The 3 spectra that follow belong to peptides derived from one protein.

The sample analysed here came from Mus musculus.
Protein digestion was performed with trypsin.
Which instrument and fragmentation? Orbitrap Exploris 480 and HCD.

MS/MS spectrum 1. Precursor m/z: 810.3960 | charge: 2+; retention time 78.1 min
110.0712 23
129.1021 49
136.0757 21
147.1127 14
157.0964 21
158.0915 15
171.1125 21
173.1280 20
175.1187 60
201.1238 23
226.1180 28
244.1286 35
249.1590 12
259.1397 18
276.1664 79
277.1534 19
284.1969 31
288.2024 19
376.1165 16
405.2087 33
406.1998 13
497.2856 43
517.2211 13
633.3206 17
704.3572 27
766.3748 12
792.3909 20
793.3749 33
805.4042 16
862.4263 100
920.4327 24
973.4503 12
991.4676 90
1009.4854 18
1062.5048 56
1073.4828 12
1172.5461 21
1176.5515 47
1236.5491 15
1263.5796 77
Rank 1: GVSLSNAEGTASEEIR
Reliability: confident
Assignments: 129.1021: a2, 157.0964: b2, 158.0915: y1-NH3, 173.1280: SL-CO internal, 175.1187: y1, 201.1238: SL internal, 226.1180: b3-H2O, 244.1286: b3, 288.2024: y2, 633.3206: y5, 704.3572: y6, 805.4042: y7, 862.4263: y8, 973.4503: y9-H2O, 991.4676: y9, 1062.5048: y10, 1176.5515: y11, 1263.5796: y12

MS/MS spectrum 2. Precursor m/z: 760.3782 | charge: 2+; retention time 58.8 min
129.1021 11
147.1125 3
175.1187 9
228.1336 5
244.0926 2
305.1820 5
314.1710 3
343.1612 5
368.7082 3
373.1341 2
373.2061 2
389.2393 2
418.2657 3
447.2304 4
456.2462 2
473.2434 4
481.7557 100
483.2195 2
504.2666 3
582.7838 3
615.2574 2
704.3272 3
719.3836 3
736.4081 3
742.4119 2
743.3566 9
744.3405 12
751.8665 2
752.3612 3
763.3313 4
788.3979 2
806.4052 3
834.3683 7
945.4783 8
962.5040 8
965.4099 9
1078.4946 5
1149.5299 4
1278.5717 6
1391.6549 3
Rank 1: KLEALMASNDSANR
Reliability: confident
Assignments: 175.1187: y1, 447.2304: y4, 751.8665: prec-NH3 2+, 752.3612: prec-NH3 2+ 13C, 763.3313: y7, 834.3683: y8, 965.4099: y9, 1078.4946: y10, 1149.5299: y11, 1278.5717: y12, 1391.6549: y13

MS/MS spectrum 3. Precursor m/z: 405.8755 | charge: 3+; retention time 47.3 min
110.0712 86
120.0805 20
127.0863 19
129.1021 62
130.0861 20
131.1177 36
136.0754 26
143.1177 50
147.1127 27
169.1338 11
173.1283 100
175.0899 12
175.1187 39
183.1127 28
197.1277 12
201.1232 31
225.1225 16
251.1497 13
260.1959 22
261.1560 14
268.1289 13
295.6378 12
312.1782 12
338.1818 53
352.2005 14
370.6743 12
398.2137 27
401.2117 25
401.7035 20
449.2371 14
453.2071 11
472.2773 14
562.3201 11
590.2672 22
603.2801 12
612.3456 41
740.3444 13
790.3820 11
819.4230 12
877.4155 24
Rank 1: LQPSTVHDYR
Reliability: confident
Assignments: 110.0712: Imm-H, 136.0754: Imm-Y, 175.1187: y1, 225.1225: b2-NH3, 295.6378: y4 2+, 338.1818: y2, 453.2071: y3, 590.2672: y4, 790.3820: y6, 877.4155: y7

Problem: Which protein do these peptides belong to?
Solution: Dystonin (Dst, Q91ZU6).